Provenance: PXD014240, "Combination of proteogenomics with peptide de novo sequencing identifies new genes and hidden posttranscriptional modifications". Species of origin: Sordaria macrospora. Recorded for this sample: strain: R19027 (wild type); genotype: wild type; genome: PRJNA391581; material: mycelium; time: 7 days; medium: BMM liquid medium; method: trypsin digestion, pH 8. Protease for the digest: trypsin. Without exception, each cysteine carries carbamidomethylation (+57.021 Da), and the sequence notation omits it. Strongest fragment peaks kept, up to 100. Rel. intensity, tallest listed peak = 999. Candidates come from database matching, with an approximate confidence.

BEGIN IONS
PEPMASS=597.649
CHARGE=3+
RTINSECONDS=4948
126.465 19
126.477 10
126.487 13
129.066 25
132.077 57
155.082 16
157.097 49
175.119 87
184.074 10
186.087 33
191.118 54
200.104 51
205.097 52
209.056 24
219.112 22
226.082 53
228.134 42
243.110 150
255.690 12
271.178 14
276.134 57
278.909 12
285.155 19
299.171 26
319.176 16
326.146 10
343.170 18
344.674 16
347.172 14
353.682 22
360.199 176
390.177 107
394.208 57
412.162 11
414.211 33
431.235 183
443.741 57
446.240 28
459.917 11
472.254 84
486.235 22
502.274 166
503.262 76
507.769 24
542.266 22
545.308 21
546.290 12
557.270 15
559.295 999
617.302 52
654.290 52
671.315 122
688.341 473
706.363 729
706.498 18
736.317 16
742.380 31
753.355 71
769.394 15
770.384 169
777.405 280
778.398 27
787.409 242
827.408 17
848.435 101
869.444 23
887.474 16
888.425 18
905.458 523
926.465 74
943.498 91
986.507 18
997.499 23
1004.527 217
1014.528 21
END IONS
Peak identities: 129.07 = int. GA | 157.10 = int. VG | 175.12 = y1 | 186.09 = int. NA | 191.12 = int. AF-CO | 200.10 = int. GAA | 205.10 = int. FG | 219.11 = int. AF | 226.08 = b2-NH3 | 228.13 = int. LN | 243.11 = b2 | 276.13 = int. QF | 285.16 = int. NAV | 299.17 = int. LNA | 343.17 = y3-NH3 | 347.17 = int. GAAF | 353.68 = y7++ | 360.20 = y3 | 390.18 = b3 | 414.21 = y4-NH3 | 431.24 = y4 | 446.24 = int. FLNA | 486.24 = b4-NH3 | 502.27 = y5 | 503.26 = b4 | 542.27 = y6-NH3 | 559.30 = y6 | 617.30 = b5 | 671.32 = b6-NH3 | 688.34 = b6 | 706.36 = y7 | 769.39 = b7-H2O | 770.38 = b7-NH3 | 777.41 = y8 | 787.41 = b7 | 848.44 = y9 | 869.44 = b8-NH3 | 888.43 = y10-NH3 | 905.46 = y10 | 926.47 = b9-NH3 | 943.50 = b9 | 997.50 = b10-NH3 | 1004.53 = y11 | 1014.53 = b10
Proposed sequence: NQFLNAVVGAAFGAAGQR, 99%
Mods: none | Formula: C79H123N25O23 | Calculated mass: 1789.9224 Da | Explained intensity: 88% | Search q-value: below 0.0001 | From protein: methylmalonate-semialdehyde dehydrogenase (CoA acylating) (SMACR_04851, A0A8S8ZY10)